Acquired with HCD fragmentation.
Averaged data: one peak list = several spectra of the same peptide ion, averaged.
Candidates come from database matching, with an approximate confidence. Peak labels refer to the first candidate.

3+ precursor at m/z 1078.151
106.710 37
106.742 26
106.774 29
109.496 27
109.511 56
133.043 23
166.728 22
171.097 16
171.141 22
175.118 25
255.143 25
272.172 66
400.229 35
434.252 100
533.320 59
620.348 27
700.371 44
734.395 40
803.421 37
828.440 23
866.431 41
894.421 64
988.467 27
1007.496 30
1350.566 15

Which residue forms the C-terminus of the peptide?
Arginine (R).

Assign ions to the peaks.
175.118  y1 +R
272.172  y2 +P
400.229  y3 +Q
700.371  y7
828.440  y8 +Q
988.467  y9 +C[Carbamidomethyl]
1350.566  y12 +C[Carbamidomethyl]TT
434.252  b1 +[iTRAQ8plex]-E
533.320  b2 +V
620.348  b3 +S
734.395  b4 +N
894.421  b5 +C[Carbamidomethyl]
1007.496  b6 +I
255.143  y2-NH3
866.431  a5
133.043  C(cam) immonium

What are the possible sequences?
[iTRAQ8plex]-EVSNC[Carbamidomethyl]INC[Carbamidomethyl]DGAGSLTC[Carbamidomethyl]TTC[Carbamidomethyl]QGSGVQPR
Estimated confidence: near certain

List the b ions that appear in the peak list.
b1, b2, b3, b4, b5 and b6.

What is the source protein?
Protein disulfide-isomerase LQY1, chloroplastic (LQY1, Q8GSJ6), residues 117 to 143.